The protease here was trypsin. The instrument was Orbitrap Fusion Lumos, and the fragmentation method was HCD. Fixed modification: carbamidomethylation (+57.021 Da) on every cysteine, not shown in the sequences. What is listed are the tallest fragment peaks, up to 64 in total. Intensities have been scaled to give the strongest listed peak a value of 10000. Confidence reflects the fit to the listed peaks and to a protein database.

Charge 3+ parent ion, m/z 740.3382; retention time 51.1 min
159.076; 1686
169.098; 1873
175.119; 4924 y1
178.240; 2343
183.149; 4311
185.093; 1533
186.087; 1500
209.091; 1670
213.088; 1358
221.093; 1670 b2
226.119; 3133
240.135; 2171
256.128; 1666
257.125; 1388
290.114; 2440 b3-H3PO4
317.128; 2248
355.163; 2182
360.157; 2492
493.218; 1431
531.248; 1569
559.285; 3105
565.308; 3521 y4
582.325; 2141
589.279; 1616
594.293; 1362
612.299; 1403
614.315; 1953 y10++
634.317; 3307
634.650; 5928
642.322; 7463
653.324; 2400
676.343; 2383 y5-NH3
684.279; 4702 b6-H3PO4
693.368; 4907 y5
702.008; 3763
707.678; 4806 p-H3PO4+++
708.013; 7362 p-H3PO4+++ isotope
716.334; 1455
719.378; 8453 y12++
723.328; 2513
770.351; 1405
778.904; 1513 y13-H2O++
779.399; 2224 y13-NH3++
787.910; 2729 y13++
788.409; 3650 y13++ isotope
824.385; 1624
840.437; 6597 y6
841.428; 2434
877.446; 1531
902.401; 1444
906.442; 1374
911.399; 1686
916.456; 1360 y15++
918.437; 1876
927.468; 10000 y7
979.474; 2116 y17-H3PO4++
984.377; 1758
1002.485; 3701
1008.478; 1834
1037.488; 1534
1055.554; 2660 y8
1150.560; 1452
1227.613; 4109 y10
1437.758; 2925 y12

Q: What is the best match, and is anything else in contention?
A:
1. YGS(+79.97)QEHPIGDKSFQNYIR - firm, 99%

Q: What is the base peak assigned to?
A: What appears at m/z 927.468 is y7, namely the last 7 residues (SFQNYIR), charge 1+.

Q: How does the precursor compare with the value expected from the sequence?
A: The expected m/z is 740.3354, making the error +3.7 ppm.

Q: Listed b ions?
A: b2.